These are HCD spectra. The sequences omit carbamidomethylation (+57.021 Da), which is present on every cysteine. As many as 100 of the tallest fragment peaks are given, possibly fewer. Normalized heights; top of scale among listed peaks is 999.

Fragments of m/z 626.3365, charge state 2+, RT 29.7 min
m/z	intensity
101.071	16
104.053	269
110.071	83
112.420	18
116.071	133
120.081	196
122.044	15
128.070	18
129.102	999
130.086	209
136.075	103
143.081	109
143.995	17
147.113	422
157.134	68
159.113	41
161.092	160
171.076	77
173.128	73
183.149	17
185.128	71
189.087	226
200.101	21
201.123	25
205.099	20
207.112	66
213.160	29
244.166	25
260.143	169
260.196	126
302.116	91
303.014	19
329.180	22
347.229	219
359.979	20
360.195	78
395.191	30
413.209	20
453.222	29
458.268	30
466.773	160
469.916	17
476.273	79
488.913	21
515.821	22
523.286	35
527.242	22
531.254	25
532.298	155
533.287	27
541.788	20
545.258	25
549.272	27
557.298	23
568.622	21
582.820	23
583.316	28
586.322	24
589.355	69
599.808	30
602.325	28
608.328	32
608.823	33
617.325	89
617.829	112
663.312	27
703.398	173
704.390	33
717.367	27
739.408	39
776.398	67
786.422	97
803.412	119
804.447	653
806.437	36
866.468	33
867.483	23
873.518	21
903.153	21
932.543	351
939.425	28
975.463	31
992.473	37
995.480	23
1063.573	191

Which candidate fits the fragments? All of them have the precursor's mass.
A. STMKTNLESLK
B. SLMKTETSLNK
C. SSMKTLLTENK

It's A: STMKTNLESLK.

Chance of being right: 99%
Fragment matches:
129.10: y1-18
804.45: y7
147.11: y1
932.54: y8
104.05: immonium M
189.09: b2
347.23: y3
130.09: y1-17
1063.57: y9
703.40: y6
260.14: int(MK)
161.09: a2
466.77: y8(2+)
532.30: y9(2+)
260.20: y2
617.83: precursor-17(2+)
302.12: b3-18
617.33: precursor-18(2+)
476.27: y4
171.08: b2-18
173.13: int(SL-28)
589.36: y5
776.40: b7
992.47: b9
523.29: y9-18(2+)
458.27: y4-18
453.22: b8(2+)
549.27: b5
663.31: b6
201.12: int(SL)
531.25: b5-18
582.82: y10(2+)
329.18: int(TNL)